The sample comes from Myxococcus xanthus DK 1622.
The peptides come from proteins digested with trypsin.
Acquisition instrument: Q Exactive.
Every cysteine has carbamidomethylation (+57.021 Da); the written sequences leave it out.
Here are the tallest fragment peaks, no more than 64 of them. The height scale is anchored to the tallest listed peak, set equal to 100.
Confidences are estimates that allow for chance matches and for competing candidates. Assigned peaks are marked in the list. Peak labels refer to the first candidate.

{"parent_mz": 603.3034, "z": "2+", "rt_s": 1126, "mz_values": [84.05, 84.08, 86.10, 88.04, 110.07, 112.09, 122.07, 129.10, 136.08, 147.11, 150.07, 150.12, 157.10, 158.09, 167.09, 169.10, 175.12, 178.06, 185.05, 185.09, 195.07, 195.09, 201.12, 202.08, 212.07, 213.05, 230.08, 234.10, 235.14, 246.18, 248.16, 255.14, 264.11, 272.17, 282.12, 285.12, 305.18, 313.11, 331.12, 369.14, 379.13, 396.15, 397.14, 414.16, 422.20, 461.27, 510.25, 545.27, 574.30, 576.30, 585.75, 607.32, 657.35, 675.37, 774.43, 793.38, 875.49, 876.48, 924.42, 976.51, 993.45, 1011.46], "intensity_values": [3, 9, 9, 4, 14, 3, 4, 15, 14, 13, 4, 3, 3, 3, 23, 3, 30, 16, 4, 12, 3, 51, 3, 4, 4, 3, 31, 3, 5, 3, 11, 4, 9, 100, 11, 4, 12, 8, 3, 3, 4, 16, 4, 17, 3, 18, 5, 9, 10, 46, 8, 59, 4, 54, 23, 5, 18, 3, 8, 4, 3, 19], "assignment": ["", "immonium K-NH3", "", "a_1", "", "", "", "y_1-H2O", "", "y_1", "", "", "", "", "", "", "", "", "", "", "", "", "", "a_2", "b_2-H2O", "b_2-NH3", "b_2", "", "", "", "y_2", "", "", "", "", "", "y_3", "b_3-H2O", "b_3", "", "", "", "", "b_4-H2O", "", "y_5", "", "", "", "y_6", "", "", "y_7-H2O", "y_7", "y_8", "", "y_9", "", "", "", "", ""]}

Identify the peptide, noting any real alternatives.
- DNTTVVDGVGTK - 99%
Likely interfering peptide: GHSMADPATYR (2+), giving y_1 175.12, b_2 195.09, b_3 282.12, y_5 607.32, y_7 793.38, y_8 924.42, y_9 1011.46